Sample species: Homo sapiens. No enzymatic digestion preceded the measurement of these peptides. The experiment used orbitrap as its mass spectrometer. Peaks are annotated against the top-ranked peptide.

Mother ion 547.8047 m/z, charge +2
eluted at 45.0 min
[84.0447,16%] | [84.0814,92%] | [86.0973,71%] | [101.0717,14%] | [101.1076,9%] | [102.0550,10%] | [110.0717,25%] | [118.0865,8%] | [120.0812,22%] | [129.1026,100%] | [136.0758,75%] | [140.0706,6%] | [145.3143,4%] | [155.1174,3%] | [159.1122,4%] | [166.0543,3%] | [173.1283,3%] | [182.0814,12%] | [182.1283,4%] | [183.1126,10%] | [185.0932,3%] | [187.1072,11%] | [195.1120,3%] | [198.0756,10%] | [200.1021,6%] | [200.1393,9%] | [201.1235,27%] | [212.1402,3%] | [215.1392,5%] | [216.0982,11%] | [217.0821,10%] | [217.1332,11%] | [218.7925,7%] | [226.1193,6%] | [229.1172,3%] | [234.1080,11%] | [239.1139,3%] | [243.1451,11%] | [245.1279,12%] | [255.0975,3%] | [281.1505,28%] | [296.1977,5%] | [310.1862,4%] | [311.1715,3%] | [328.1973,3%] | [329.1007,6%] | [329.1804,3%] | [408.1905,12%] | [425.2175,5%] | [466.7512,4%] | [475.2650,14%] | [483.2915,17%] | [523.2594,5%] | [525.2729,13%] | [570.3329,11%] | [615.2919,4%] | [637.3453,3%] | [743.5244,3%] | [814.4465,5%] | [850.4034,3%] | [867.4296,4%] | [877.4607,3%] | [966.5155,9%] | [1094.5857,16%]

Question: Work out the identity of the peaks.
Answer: 118.0865 y1; 281.1505 y2; 525.2729 y4; 966.5155 y8; 200.1393 b2; 328.1973 b3; 570.3329 b5; 814.4465 b7; 182.1283 b2-H2O; 183.1126 b2-NH3; 310.1862 b3-H2O; 311.1715 b3-NH3; 425.2175 b4-NH3; 101.1076 a1; 408.1905 internal PFY; 84.0447 Imm-Q-NH3; 84.0814 Imm-K-NH3; 101.0717 Imm-Q; 120.0812 Imm-F; 136.0758 Imm-Y

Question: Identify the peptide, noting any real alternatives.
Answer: KAQNKPFYV
Probability correct: 99%

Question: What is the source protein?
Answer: Translation initiation factor eIF2B subunit alpha (EIF2B1, Q14232), residues 220 to 228.

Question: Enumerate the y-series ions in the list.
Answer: y1, y2, y4 and y8.

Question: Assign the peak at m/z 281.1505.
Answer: Peak at m/z 281.1505, assigned y2: the last 2 residues (YV), charge 1+.